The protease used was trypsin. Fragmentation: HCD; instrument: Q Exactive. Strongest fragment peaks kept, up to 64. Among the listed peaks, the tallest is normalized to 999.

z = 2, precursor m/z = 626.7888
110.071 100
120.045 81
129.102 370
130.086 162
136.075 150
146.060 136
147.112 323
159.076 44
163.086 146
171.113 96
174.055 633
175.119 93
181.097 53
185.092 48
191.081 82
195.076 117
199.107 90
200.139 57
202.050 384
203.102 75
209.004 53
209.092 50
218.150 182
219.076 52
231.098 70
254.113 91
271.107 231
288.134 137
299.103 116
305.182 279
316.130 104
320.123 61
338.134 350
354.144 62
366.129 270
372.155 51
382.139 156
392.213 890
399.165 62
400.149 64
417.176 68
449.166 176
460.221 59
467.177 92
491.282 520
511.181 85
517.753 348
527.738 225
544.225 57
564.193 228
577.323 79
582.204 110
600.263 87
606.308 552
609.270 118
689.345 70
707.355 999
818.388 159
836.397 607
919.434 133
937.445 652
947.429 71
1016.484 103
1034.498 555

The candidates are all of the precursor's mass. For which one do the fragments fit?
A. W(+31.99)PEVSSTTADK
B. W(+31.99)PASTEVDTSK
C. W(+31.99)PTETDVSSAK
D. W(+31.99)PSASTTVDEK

It's C: W(+31.99)PTETDVSSAK. Matched b and y ions: 5 for A, 5 for B, 13 for C and 5 for D.

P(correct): 90%
Ions assigned:
  707.36 y(7)
  392.21 y(4)
  937.45 y(9)
  836.40 y(8)
  1034.50 y(10)
  606.31 y(6)
  491.28 y(5)
  129.10 y(1)-H2O
  517.75 y(10)^2+
  147.11 y(1)
  305.18 y(3)
  218.15 y(2)
  130.09 y(1)-NH3
  818.39 y(8)-H2O
  288.13 a(2)
  919.43 y(9)-H2O
  316.13 b(2)
  1016.48 y(10)-H2O
  171.11 internal-PT-CO
  199.11 internal-PT
  191.08 a(1)
  203.10 internal-TE-CO
  689.35 y(7)-H2O
  231.10 internal-TE
  417.18 b(3)
  399.17 b(3)-H2O
  460.22 y(9)-H2O^2+
  544.23 internal-PTETD
  200.14 y(2)-H2O
  181.10 internal-PT-H2O
  159.08 internal-SA